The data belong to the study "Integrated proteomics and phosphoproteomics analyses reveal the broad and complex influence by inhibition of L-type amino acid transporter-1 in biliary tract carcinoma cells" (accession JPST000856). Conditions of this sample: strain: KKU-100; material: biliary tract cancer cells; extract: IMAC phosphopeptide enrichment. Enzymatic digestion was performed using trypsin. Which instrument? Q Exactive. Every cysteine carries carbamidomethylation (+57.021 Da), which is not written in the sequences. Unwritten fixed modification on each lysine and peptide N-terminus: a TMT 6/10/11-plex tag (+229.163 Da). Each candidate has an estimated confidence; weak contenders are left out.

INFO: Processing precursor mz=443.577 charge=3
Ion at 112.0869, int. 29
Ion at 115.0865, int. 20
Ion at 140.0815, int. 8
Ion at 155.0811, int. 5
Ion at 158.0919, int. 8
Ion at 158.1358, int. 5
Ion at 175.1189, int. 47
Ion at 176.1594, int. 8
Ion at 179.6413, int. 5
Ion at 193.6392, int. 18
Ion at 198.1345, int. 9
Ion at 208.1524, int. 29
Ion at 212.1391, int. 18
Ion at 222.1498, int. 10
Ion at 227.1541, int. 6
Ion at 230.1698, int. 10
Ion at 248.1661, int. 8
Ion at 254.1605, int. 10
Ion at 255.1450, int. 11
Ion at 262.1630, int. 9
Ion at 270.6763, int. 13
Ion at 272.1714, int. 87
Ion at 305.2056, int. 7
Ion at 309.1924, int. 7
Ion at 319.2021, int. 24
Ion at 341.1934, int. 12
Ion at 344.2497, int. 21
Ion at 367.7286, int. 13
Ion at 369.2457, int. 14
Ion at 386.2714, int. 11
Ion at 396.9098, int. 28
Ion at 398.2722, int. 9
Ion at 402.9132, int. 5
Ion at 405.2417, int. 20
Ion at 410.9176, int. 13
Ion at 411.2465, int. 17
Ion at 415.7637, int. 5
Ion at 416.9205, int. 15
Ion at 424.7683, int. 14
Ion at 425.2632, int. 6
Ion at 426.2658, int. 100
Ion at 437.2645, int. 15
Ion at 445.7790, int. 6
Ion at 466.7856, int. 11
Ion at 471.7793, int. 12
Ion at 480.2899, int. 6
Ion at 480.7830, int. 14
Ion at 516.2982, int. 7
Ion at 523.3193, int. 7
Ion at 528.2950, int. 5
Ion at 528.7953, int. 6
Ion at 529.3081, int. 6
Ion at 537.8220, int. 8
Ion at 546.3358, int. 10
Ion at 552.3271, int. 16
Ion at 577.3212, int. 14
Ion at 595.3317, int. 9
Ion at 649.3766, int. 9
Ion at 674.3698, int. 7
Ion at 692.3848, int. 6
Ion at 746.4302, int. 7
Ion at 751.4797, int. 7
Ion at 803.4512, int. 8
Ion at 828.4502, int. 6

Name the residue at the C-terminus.
R = arginine.

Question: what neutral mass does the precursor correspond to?
1327.709 Da. Working: subtract the proton mass 1.00728 from the m/z, then multiply by 3.

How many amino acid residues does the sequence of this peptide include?
Residues: 9.

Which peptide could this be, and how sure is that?
RGPPPPRS[Phospho]R
Certainty: 98%

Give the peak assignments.
112.0869 = immonium R-NH3; 158.0919 = y1-NH3; 175.1189 = y1; 193.6392 = b1 2+; 222.1498 = b2 2+; 230.1698 = whole tag; 262.1630 = b3-NH3 2+; 270.6763 = b3 2+; 319.2021 = b4 2+; 367.7286 = b5 2+; 386.2714 = b1; 410.9176 = prec-H3PO4 3+; 426.2658 = b2-NH3; 523.3193 = b3-NH3

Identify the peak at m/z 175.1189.
For m/z 175.1189, the assignment is y1: the last residue (R), charge 1+.

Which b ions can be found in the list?
b1, b2, b3, b4 and b5.

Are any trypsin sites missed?
2 altogether: after R1 and R7.

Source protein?
RNA-binding motif protein, X-linked-like-2 (RBMXL2, O75526), residues 94 to 102.